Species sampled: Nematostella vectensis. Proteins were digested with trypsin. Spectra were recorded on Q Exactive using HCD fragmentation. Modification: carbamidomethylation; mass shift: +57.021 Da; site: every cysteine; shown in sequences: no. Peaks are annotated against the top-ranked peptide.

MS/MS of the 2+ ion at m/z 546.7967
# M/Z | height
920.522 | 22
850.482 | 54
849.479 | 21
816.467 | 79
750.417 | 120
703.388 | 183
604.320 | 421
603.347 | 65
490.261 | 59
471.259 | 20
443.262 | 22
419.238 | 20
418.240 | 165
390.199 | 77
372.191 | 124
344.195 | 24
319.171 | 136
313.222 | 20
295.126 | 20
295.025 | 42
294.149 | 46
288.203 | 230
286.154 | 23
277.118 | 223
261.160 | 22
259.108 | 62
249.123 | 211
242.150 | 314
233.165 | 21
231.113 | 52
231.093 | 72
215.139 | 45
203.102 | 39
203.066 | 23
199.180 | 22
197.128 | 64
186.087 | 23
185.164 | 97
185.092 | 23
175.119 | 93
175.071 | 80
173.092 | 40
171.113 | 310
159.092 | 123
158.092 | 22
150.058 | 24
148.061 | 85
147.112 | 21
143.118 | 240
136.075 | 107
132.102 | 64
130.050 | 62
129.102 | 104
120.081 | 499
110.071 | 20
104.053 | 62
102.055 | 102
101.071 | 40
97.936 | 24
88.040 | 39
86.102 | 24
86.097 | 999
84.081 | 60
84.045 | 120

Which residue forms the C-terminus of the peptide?
R = arginine.

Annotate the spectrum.
m/z 84.045: imm(E-H2O)
m/z 86.097: imm(L/I)
m/z 102.055: a1
m/z 120.081: imm(F)
m/z 158.092: y1-NH3
m/z 159.092: imm(W)
m/z 175.119: y1
m/z 233.165: internal FL-CO
m/z 249.123: a2
m/z 259.108: b2-H2O
m/z 261.160: internal FL
m/z 277.118: b2
m/z 286.154: internal VW
m/z 294.149: y5-NH3²⁺
m/z 319.171: y3
m/z 372.191: b3-H2O
m/z 390.199: b3
m/z 418.240: y4
m/z 471.259: b4-H2O
m/z 604.320: y5
m/z 703.388: y6
m/z 816.467: y7

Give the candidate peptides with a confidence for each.
EFLVWVSGR [0.99]

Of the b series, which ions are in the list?
b2 and b3.

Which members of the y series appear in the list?
y1, y3, y4, y5, y6 and y7.

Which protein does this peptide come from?
CAP N-terminal domain-containing protein (NEMVEDRAFT_v1g241879, A7S004), residues 114 to 122.

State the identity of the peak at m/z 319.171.
mz=319.171; ion=y3; description=the last 3 residues (SGR), charge 1+